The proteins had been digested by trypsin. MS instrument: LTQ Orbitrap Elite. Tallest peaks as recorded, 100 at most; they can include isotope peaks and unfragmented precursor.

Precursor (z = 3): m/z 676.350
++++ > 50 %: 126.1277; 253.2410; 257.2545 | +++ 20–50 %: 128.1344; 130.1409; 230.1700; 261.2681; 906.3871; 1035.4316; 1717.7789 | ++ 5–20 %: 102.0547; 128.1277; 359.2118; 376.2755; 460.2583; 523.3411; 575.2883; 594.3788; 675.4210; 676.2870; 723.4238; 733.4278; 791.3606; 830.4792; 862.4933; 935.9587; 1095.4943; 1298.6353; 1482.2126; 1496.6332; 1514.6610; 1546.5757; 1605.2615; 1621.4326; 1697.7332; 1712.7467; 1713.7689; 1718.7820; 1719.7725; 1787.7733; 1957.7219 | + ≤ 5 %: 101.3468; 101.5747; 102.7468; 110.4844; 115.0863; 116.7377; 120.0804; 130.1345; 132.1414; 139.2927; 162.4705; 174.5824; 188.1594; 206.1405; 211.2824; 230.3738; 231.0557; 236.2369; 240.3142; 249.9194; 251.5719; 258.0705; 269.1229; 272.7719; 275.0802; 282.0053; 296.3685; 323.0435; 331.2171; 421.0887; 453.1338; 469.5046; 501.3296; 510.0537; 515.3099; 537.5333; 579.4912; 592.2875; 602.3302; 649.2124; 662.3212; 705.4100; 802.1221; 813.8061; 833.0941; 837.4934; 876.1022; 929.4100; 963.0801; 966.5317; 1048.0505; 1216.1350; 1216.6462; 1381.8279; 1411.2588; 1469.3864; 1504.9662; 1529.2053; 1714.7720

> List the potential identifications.
* (tmt)-ETDSEDELREAFK(tmt) (99%)

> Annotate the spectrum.
102.0547 = imm E, 120.0804 = imm F, 126.1277 = reporter ion, 128.1277 = reporter ion, 128.1344 = reporter ion, 130.1345 = reporter ion, 130.1409 = reporter ion, 230.1700 = whole tag, 331.2171 = a1, 359.2118 = b1, 376.2755 = y1, 460.2583 = b2, 523.3411 = y2, 575.2883 = b3, 594.3788 = y3, 662.3212 = b4, 705.4100 = y4-H2O, 723.4238 = y4, 791.3606 = b5, 862.4933 = y5-NH3, 906.3871 = b6, 1035.4316 = b7

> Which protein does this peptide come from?
Calmodulin-like protein 3 (MGAL_10B066646, A0A8B6C2M7), residues 80 to 92.

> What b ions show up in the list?
b1, b2, b3, b4, b5, b6 and b7.

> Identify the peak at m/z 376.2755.
m/z 376.2755 is y1: the last residue (K), charge 1+.